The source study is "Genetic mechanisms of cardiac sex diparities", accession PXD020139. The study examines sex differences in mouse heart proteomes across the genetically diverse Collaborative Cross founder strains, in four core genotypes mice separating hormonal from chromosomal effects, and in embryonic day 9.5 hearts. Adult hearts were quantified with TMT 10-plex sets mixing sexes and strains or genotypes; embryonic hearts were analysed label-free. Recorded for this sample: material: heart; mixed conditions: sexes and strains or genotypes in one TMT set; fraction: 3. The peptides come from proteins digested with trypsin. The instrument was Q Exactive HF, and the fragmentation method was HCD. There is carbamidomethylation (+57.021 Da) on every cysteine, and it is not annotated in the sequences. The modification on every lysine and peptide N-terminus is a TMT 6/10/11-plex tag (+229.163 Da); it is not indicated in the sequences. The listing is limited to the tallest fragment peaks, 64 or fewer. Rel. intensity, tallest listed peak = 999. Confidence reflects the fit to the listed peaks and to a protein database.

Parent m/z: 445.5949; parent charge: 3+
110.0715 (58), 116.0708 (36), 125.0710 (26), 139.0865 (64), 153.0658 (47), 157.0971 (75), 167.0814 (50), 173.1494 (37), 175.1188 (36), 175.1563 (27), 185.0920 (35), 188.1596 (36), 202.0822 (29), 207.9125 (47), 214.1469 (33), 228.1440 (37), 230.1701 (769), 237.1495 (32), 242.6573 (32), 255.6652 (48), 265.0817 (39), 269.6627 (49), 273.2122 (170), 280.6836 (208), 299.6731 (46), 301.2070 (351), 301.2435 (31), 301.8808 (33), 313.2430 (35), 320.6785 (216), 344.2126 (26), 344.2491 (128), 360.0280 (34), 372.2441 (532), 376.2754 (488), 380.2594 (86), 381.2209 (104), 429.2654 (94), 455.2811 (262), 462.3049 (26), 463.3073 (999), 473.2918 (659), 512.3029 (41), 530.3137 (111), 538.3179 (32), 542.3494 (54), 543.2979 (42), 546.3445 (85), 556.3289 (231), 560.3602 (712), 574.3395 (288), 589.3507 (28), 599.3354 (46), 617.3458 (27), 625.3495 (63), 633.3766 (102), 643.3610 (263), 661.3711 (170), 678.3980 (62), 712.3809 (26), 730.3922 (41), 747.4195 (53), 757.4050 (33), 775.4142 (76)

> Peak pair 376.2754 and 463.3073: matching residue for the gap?
With a residue mass of 87.0320, serine (S) matches the gap of 87.0319.

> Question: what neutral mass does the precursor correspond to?
The neutral mass is 1333.763 Da, from (m/z − 1.00728) × 3.

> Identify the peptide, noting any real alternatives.
- AATTSNPSK, probability 0.99

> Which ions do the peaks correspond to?
376.2754 = y1; 463.3073 = y2; 560.3602 = y3; 280.6836 = y3²⁺; 381.2209 = y5²⁺; 301.2070 = b1; 372.2441 = b2; 473.2918 = b3; 574.3395 = b4; 661.3711 = b5; 775.4142 = b6; 542.3494 = y3-H2O; 455.2811 = b3-H2O; 556.3289 = b4-H2O; 643.3610 = b5-H2O; 757.4050 = b6-H2O; 273.2122 = a1; 344.2491 = a2; 546.3445 = a4; 633.3766 = a5; 747.4195 = a6; 157.0971 = internal PS-CO; 167.0814 = internal PS-H2O; 185.0920 = internal PS; 202.0822 = internal SN; 230.1701 = whole tag